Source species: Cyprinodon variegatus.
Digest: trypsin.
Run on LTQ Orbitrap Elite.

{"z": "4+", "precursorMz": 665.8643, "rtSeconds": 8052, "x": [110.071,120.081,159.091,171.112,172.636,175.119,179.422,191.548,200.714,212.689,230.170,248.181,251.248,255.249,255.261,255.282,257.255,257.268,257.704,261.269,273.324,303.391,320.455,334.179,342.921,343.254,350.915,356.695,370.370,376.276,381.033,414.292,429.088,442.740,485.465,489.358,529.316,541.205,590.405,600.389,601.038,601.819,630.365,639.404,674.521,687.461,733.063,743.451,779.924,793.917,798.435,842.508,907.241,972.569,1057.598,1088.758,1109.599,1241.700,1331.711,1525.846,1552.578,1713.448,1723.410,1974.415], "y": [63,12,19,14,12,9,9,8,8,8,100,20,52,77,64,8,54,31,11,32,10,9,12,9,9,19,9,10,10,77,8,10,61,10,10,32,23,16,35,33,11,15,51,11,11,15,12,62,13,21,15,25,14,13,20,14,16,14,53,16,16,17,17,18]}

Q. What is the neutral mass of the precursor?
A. In daltons, 2659.428, from (m/z − 1.00728) × 4.

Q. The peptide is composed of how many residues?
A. 21 residues.

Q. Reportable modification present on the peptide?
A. Yes. To report: a TMT 6/10/11-plex tag on the N-terminus and a TMT 6/10/11-plex tag on K21.

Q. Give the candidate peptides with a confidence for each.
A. (+229.16)-AIDTLVSQFHSASADNSPTLK(+229.16)
Est. probability: 98%

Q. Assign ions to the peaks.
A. 376.28 [y1] | 489.36 [y2] | 590.41 [y3] | 687.46 [y4] | 414.29 [b2] | 529.32 [b3] | 630.37 [b4] | 743.45 [b5] | 842.51 [b6] | 1057.60 [b8] | 793.92 [b13++] | 110.07 [imm H] | 120.08 [imm F] | 230.17 [cleaved tag]

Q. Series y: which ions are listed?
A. y1, y2, y3 and y4.

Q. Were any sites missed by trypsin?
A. Count: 0.

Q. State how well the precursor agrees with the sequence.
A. The m/z calculates to 665.8628, so the error is +2.2 ppm.

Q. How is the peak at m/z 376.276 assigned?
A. Identity of m/z 376.276: y1 - the last residue (K), charge 1+.